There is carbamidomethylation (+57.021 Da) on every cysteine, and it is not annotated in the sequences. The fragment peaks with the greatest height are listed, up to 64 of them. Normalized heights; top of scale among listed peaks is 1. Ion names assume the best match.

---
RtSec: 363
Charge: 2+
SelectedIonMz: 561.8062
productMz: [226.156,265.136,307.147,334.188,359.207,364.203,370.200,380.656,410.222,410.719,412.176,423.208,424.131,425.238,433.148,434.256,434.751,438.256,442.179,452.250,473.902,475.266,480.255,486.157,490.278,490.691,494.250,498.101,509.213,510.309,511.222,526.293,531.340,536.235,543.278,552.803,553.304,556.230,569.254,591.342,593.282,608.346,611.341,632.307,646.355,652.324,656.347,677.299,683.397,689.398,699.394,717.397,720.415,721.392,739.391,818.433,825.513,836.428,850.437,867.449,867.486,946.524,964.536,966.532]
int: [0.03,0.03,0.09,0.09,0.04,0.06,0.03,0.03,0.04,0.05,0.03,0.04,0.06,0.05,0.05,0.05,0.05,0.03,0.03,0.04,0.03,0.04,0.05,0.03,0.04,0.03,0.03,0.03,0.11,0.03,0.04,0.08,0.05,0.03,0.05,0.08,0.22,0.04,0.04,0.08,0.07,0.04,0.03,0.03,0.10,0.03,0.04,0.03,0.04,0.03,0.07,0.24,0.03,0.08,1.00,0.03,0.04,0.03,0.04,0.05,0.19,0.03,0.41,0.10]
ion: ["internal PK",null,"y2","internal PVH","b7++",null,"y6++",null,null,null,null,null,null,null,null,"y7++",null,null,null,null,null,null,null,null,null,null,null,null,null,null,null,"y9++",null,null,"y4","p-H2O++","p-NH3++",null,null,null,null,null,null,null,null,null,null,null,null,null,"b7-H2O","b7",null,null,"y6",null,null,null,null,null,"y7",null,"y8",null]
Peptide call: ASPKPVHVCK
Chance of being right: 99%
Chemical formula: C49H83N15O13S
Monoisotopic mass: 1121.6015 Da
Precursor error: -3.3 ppm
Organism: Mus musculus

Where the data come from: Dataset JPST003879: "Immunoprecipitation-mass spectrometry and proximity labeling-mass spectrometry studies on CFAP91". Sample: Mus musculus. The study asks which proteins interact with or lie close to the radial spoke 3 protein CFAP91 in mouse testis and sperm. Testis lysates from wild-type mice and from Cfap91 knockout mice rescued with a CFAP91-BioID2-3xFLAG transgene were immunoprecipitated with anti-FLAG. Sperm from the same genotypes were biotin-labelled and streptavidin pull-downs were analysed by LC-MS/MS. Peptides were produced with trypsin as the protease.